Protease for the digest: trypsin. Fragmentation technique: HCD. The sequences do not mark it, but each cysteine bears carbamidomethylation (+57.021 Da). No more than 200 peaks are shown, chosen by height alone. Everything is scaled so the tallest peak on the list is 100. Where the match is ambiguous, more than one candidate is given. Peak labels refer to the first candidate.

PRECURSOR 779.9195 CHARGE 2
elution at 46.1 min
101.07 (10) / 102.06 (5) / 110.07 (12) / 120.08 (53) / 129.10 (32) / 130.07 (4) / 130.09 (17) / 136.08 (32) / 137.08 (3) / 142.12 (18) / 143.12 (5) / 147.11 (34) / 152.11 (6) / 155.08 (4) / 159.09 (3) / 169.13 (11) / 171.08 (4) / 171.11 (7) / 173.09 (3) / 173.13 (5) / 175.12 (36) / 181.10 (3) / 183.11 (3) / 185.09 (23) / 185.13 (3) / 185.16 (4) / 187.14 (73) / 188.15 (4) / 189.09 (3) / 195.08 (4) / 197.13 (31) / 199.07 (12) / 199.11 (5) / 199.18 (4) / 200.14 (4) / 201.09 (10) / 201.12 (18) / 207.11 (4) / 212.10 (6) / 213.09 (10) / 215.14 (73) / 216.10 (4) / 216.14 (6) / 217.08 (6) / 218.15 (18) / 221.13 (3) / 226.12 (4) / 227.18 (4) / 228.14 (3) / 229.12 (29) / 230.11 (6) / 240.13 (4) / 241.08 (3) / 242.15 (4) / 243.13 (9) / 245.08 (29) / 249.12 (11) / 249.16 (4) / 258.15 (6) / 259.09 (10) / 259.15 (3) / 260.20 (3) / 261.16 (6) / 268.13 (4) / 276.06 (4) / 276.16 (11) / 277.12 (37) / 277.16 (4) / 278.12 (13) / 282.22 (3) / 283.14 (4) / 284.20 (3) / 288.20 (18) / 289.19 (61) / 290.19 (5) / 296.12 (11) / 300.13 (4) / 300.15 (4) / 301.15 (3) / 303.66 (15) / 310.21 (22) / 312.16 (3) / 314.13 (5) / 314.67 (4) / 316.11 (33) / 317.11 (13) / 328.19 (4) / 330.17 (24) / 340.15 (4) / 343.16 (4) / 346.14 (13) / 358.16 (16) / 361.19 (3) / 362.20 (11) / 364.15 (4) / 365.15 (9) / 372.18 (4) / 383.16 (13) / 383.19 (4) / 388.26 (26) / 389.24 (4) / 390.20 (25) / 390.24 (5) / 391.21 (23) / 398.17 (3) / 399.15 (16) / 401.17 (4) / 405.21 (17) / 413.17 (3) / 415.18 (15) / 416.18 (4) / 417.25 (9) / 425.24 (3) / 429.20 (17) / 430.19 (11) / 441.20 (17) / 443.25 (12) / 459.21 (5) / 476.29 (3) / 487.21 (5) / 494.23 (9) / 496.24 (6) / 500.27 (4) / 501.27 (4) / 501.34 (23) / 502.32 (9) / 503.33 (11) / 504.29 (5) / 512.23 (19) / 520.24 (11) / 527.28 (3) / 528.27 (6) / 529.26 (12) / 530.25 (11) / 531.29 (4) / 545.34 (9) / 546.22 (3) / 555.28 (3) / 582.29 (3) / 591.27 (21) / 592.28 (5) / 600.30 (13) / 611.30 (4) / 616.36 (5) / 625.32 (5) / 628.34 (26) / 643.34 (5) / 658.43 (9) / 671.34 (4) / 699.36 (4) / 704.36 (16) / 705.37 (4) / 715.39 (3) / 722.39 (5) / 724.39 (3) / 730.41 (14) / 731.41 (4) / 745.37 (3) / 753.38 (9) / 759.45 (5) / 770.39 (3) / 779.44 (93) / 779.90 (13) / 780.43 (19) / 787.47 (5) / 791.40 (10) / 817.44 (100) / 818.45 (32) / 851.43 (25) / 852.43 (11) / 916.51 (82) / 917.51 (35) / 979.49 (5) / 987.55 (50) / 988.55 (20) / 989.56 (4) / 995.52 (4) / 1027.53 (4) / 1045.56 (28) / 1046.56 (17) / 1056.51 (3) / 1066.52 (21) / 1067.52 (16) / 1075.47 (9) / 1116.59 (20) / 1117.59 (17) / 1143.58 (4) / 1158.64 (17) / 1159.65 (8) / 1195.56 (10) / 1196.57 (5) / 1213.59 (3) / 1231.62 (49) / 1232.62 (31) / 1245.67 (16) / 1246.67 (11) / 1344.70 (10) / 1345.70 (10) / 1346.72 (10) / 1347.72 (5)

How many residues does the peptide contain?
A total of 15 residues.

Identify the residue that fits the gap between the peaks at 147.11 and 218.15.
That is a gap of 71.04, so it matches alanine (A) (residue mass 71.04).

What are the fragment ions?
y8 at 817.44, y9 at 916.51, b2 at 215.14, a2 at 187.14, y3 at 289.19, y10 at 987.55, y12 at 1231.62, y9 iso1 at 917.51, y1 at 147.11, internal DEA at 316.11, y1-H2O at 129.10, y8 iso1 at 818.45, b2-H2O at 197.13, y12 iso1 at 1232.62, y4 at 388.26, internal TID at 330.17, y5 at 501.34, b3-H2O at 310.21, y11 at 1116.59, y10 iso1 at 988.55, y2 at 218.15, y2-NH3 at 201.12, y11 iso1 at 1117.59, y1-NH3 at 130.09, internal IDEA at 429.20, internal IDE at 358.16, internal DEAV at 415.18, y7 at 730.41, internal SND at 317.11, b4 at 443.25, internal SNDL at 430.19, y13 iso1 at 1345.70, y13 at 1344.70, internal AVS at 258.15, b2 iso1 at 216.14, internal TIDE at 459.21, y3 iso1 at 290.19, b6 at 643.34, y6 at 616.36, b6-H2O at 625.32, imm E at 102.06, internal VAA at 242.15, y10 iso2 at 989.56, internal IDE-H2O at 340.15, internal VSND at 416.18, a2 iso1 at 188.15, internal EAV at 300.15, y7 iso1 at 731.41, internal NDL at 343.16, internal VSN-H2O at 283.14, internal DLV at 328.19, internal AVS-H2O at 240.13, y2-H2O at 200.14, internal TID-H2O at 312.16, b7-H2O at 724.39, internal LVA at 284.20, b4-H2O at 425.24, internal VSN at 301.15

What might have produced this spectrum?
LTIDEAVSNDLVAAK
Match confidence: 0.99

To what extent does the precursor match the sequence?
Compared with the calculated m/z (779.9198), the error amounts to -0.4 ppm.